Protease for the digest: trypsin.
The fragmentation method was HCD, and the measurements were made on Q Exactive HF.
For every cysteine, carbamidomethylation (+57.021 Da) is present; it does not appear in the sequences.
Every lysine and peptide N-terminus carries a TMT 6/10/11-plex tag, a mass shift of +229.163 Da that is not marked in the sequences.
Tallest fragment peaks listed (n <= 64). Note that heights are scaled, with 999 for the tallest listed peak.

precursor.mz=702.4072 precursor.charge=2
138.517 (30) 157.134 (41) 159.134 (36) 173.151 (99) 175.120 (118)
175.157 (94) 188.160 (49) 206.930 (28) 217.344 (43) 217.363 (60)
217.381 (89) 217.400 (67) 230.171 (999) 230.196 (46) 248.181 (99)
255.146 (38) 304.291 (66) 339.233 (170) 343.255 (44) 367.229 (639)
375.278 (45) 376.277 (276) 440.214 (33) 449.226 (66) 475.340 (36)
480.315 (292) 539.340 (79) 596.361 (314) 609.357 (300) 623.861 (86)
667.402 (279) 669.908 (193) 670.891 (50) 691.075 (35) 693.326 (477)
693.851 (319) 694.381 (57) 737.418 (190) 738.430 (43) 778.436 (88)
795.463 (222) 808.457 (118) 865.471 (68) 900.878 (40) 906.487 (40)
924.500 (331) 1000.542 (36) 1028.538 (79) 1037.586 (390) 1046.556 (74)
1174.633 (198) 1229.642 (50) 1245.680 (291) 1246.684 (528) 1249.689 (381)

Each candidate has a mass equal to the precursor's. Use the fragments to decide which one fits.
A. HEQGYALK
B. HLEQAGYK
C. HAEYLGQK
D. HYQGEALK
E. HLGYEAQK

B

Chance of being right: 0.99
Annotation: 376.277 y1, 539.340 y2, 596.361 y3, 667.402 y4, 795.463 y5, 924.500 y6, 1037.586 y7, 367.229 b1, 480.315 b2, 609.357 b3, 737.418 b4, 808.457 b5, 865.471 b6, 1028.538 b7, 778.436 y5-NH3, 906.487 y6-H2O, 339.233 a1, 1000.542 a7, 230.171 cleaved tag